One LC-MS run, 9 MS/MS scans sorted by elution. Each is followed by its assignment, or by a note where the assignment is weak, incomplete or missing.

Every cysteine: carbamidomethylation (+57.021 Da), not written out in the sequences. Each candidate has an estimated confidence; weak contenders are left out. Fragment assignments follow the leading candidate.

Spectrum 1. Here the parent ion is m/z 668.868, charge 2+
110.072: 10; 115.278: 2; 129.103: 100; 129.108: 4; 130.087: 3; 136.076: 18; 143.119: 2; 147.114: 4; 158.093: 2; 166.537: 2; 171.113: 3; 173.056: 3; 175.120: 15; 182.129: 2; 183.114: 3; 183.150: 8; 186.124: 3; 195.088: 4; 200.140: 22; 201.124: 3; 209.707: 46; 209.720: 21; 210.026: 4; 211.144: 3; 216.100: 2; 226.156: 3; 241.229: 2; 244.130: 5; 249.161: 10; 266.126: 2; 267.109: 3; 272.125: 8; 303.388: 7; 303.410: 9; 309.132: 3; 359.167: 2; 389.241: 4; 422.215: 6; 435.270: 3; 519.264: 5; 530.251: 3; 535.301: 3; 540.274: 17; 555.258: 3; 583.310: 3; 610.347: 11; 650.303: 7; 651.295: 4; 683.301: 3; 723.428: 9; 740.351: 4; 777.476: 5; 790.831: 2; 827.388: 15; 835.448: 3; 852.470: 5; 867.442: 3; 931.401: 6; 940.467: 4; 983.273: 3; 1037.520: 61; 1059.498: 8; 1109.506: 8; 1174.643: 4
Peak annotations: {"y9+": 1037.52, "y4+": 540.27, "y7+": 827.39, "y1+": 175.12, "immonium H": 110.07, "y9++": 519.26, "y8+": 940.47, "y6+": 740.35, "y5-H2O+": 651.30, "y10++": 583.31, "b2+": 171.11, "a2+": 143.12, "y1-NH3+": 158.09}
Peptide: VAKPISAEPHMR as its M+1 isotope
Confidence: 99%

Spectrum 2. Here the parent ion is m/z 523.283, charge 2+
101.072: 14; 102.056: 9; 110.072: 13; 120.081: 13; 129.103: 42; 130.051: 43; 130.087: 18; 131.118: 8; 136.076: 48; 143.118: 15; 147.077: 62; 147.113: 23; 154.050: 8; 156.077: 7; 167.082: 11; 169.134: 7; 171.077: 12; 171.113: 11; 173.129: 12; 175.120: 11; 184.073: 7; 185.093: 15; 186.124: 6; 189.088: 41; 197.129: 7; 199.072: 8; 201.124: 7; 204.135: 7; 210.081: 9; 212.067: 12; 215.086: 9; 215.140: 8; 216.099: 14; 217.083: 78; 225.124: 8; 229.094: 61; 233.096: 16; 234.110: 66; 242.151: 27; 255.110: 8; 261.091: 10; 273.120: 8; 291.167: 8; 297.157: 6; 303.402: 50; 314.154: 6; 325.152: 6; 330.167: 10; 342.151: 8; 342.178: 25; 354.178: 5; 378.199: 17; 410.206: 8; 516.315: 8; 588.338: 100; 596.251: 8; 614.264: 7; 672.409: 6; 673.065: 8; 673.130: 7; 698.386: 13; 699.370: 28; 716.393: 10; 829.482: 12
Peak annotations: {"y6+": 588.34, "b2+": 217.08, "y1-H2O+": 129.10, "a2+": 189.09, "y7-NH3+": 699.37, "y1+": 147.11, "y1-NH3+": 130.09, "y4+": 378.20, "immonium Q": 101.07, "y7-H2O+": 698.39, "y8+": 829.48, "b3+": 330.17, "y7+": 716.39, "immonium E": 102.06, "b2-H2O+": 199.07, "y3+": 291.17, "y2+": 204.14, "y2-H2O+": 186.12}
Peptide: SEIQPLSSGK
Confidence: 99%

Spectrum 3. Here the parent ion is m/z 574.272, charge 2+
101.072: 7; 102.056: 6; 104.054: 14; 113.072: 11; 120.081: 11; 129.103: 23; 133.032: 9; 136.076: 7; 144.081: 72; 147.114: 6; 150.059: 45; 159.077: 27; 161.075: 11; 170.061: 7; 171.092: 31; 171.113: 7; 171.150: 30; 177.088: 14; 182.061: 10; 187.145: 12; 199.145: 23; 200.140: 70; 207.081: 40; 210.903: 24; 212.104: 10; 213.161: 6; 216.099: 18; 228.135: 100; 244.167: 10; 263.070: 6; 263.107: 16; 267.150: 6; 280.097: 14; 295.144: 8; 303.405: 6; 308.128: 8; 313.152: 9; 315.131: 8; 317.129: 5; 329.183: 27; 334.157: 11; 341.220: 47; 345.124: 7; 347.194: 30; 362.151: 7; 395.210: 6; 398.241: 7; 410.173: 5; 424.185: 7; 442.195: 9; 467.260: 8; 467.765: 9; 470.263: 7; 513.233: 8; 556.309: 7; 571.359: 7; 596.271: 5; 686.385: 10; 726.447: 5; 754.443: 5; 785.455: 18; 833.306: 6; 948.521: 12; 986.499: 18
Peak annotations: {"y1+": 150.06, "y2+": 207.08, "a2+": 171.15, "b2+": 199.15, "immonium M": 104.05, "y3+": 308.13, "immonium E": 102.06}
Peptide: VVEPNTEATGM
Confidence: 55%
Next best: something unlisted, probability 45%

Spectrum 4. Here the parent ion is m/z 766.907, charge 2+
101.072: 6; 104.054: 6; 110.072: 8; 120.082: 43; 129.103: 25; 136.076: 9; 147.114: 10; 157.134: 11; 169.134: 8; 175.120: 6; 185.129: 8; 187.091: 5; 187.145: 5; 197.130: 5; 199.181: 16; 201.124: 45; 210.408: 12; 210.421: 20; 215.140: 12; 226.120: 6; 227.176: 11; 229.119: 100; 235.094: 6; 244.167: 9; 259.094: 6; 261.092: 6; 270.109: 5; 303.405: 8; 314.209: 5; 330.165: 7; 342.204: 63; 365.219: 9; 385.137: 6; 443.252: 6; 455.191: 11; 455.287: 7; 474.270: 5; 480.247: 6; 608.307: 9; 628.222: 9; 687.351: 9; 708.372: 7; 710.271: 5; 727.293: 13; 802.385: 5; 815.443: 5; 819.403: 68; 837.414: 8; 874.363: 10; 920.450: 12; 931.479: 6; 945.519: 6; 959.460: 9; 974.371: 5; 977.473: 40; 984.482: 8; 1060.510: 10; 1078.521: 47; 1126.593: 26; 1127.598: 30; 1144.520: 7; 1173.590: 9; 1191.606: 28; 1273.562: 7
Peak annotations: {"b2+": 229.12, "y8+": 819.40, "b3+": 342.20, "y11+": 1078.52, "a2+": 201.12, "immonium F": 120.08, "y10+": 977.47, "y12+": 1191.61, "y1-H2O+": 129.10, "internal LI-CO": 199.18, "y9+": 920.45, "internal LT": 215.14, "internal LI": 227.18, "internal PNGAD": 455.19, "y1+": 147.11, "y11-H2O+": 1060.51, "y12-H2O+": 1173.59, "y6+": 608.31, "y3+": 365.22, "y10-H2O+": 959.46, "b4+": 455.29, "y4+": 480.25, "a3+": 314.21, "internal LT-H2O": 197.13, "internal LT-CO": 187.15}
Peptide: DLILTGTPNGADAFK
Confidence: 99%

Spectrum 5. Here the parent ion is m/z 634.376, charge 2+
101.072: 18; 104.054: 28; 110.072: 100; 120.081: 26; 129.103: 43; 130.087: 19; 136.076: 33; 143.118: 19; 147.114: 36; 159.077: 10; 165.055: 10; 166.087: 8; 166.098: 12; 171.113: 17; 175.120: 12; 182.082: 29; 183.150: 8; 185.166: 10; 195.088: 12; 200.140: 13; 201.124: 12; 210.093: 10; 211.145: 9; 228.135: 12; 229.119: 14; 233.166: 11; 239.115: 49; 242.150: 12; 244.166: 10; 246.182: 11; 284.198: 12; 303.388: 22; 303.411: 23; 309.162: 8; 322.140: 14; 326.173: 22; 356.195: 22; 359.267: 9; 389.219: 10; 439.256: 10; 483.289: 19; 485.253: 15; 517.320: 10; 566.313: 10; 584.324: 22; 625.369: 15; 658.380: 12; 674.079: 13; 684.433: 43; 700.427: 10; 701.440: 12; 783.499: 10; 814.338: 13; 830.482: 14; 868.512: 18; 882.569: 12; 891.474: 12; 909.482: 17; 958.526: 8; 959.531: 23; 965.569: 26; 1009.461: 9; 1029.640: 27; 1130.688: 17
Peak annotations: {"immonium H": 110.07, "b2+": 239.12, "y6+": 684.43, "y1-H2O+": 129.10, "y1+": 147.11, "y9+": 1029.64, "immonium F": 120.08, "b5+": 584.32, "internal PLD": 326.17, "y1-NH3+": 130.09, "y10+": 1130.69, "b8+": 909.48, "b4+": 485.25, "p-H2O++": 625.37, "b8-H2O+": 891.47, "y8+": 882.57, "y2+": 246.18, "b5-H2O+": 566.31, "y7+": 783.50, "internal PLDL": 439.26, "y3+": 359.27}
Peptide: HTFVVPLDLVK
Confidence: 99%

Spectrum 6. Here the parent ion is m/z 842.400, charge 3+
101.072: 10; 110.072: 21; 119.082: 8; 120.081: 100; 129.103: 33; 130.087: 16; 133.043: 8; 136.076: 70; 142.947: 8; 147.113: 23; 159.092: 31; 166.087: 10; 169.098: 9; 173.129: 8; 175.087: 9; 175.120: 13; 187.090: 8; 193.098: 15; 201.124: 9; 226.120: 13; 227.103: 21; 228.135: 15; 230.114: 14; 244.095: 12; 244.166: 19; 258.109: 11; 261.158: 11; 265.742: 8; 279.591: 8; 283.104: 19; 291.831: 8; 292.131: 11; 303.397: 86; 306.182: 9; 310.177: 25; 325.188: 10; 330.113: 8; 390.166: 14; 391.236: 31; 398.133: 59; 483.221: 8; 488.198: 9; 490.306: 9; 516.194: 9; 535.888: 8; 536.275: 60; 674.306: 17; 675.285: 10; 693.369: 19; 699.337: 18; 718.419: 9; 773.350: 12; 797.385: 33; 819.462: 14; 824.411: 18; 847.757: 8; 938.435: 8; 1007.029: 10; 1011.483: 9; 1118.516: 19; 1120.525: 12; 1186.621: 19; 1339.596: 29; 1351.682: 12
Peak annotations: {"immonium F": 120.08, "immonium Y": 136.08, "y4+": 536.28, "y1-H2O+": 129.10, "immonium W": 159.09, "y2+": 310.18, "y1+": 147.11, "y8+": 1118.52, "y5+": 699.34, "y1-NH3+": 130.09, "b2+": 230.11, "internal YPE": 390.17, "b6+": 773.35, "immonium Q": 101.07, "b4+": 488.20, "y7-NH3+": 938.44}
Peptide: TQEEWVQEFNLYQQYPEYK as its M+3 isotope
Confidence: 85%
Next best: something unlisted, probability 15%

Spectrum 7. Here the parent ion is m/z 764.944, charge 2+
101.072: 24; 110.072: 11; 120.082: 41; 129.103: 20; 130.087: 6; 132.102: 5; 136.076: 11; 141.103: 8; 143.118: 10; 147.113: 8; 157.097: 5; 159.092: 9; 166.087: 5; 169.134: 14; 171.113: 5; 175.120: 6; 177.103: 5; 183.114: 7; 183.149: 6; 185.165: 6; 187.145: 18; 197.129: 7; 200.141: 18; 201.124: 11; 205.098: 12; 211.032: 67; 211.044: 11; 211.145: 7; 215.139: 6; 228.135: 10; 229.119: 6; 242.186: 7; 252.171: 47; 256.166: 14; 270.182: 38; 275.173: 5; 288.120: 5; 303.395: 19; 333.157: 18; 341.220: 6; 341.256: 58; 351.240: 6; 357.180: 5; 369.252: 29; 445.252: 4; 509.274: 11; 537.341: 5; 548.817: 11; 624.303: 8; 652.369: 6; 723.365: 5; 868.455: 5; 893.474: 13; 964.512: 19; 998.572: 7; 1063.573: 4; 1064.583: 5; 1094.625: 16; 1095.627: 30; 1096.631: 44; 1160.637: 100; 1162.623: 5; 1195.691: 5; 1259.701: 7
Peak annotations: {"y11+": 1160.64, "a3+": 341.26, "b2-H2O+": 252.17, "immonium F": 120.08, "b2+": 270.18, "b3+": 369.25, "immonium Q": 101.07, "a1+": 129.10, "y9+": 964.51, "internal VP-CO": 169.13, "y8+": 893.47, "y4+": 509.27, "internal VA-CO": 143.12, "internal VAG": 228.14, "y1+": 147.11, "y5+": 624.30, "internal VP": 197.13, "y12+": 1259.70, "a2+": 242.19, "y1-NH3+": 130.09, "internal VAGL": 341.22, "b3-H2O+": 351.24, "internal VA": 171.11, "y10+ isotope": 1064.58, "internal PVAGLV": 537.34, "y6+": 723.37, "y2+": 275.17, "y10+": 1063.57}
Peptide: K[Formyl]LVPVAGLVDSFQK
Confidence: 60%
Next best: [Formyl]-KLVPVAGLVDSFQK, probability 30%
Positional isomers that this scan does not fully resolve.

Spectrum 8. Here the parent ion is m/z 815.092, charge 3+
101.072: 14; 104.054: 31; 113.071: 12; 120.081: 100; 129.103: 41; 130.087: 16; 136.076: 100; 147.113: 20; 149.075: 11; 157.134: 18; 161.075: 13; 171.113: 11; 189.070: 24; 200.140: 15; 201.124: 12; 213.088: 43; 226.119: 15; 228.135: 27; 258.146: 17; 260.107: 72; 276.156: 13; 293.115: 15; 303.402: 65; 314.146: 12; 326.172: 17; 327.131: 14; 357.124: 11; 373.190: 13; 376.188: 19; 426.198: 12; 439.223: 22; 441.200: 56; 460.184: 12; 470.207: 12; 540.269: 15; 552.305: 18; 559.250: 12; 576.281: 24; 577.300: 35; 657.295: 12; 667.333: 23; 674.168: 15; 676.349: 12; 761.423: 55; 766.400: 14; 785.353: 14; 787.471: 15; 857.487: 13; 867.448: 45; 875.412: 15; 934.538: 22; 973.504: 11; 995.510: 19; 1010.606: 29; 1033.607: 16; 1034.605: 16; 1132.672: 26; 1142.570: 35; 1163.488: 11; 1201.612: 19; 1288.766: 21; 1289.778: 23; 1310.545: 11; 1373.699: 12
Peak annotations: {"immonium Y": 136.08, "immonium F": 120.08, "internal PDID": 441.20, "b7+": 761.42, "y7+": 867.45, "y1-H2O+": 129.10, "y9+": 1142.57, "y5+": 667.33, "y3+": 439.22, "y1+": 147.11, "b11+": 1201.61, "y8+": 995.51, "y4+": 552.31, "a2+": 157.13, "y2-H2O+": 258.15, "internal PDI": 326.17, "y1-NH3+": 130.09, "internal PDIDV": 540.27, "y6+": 766.40, "immonium Q": 101.07, "y2+": 276.16, "b9+": 973.50}
Peptide: ALKEYGVPDIDVFQTVDLYEK as its M+1 isotope
Confidence: 99%

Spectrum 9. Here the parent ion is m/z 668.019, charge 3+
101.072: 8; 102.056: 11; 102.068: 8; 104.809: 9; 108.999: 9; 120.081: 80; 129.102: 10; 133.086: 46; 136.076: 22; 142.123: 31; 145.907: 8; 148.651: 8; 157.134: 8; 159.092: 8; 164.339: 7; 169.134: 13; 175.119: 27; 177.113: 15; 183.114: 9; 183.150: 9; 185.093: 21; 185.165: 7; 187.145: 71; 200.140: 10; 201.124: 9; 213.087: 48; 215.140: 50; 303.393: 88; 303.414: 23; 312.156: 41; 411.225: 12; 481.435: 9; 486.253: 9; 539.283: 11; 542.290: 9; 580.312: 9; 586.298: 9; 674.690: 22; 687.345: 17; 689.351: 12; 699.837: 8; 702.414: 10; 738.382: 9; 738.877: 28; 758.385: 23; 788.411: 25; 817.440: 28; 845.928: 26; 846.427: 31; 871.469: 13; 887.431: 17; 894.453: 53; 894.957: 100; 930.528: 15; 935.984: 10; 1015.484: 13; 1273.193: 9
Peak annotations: none
Peptide: not identified

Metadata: The sample was prepared from Drosophila melanogaster. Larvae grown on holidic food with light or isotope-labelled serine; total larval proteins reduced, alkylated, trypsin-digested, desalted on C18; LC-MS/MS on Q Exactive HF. Proteolysis was carried out with trypsin. Dissociation method: HCD.